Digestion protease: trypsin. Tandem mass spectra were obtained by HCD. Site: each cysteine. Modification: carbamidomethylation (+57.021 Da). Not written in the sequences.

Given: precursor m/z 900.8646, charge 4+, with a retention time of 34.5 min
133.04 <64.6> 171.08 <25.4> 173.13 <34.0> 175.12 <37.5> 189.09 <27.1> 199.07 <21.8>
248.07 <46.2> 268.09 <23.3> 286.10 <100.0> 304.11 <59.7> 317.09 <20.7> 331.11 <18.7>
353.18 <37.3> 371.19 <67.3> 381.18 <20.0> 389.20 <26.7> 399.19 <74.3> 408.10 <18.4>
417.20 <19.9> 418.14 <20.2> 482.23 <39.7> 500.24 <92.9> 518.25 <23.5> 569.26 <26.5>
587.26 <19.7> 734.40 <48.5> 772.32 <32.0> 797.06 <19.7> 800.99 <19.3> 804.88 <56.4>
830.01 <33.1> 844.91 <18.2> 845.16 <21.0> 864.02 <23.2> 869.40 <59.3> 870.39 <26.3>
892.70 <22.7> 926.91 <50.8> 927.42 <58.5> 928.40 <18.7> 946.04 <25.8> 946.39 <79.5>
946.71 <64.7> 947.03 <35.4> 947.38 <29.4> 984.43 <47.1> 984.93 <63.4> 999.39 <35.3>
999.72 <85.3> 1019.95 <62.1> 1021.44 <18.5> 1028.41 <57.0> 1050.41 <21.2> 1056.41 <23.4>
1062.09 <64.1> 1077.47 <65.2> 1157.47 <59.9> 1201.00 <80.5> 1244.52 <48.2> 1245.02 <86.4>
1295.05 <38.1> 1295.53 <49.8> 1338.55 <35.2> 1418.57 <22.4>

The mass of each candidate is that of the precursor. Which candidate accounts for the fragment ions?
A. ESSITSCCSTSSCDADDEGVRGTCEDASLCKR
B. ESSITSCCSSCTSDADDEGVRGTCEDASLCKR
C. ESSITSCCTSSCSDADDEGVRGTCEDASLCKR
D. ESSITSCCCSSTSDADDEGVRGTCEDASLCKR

Candidate A, ESSITSCCSTSSCDADDEGVRGTCEDASLCKR. In terms of matched b and y ions, the counts are 24 for A, 19 for B, 22 for C and 18 for D.

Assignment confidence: almost certain
Fragment assignments:
* 133.04 = immonium C(cam)
* 175.12 = y(1)
* 189.09 = a(2)
* 199.07 = b(2)-H2O
* 248.07 = int(SC)
* 286.10 = b(3)-H2O
* 304.11 = b(3)
* 389.20 = a(4)
* 399.19 = b(4)-H2O
* 408.10 = int(SCC)
* 417.20 = b(4)
* 500.24 = b(5)-H2O
* 518.25 = b(5)
* 587.26 = b(6)-H2O
* 734.40 = y(6)
* 800.99 = y(21)^3+
* 804.88 = y(14)^2+
* 830.01 = y(22)^3+
* 869.40 = y(15)^2+
* 892.70 = y(24)^3+
* 926.91 = y(16)^2+
* 946.04 = y(25)^3+
* 946.39 = y(25)^3+ isotope
* 984.43 = y(17)^2+
* 984.93 = y(17)^2+ isotope
* 999.39 = y(26)^3+
* 999.72 = y(26)^3+ isotope
* 1019.95 = y(18)^2+
* 1028.41 = y(27)^3+
* 1062.09 = y(28)^3+
* 1077.47 = y(19)^2+
* 1157.47 = y(20)^2+
* 1201.00 = y(21)^2+
* 1244.52 = y(22)^2+
* 1245.02 = y(22)^2+ isotope
* 1295.05 = y(23)^2+
* 1338.55 = y(24)^2+
* 1418.57 = y(25)^2+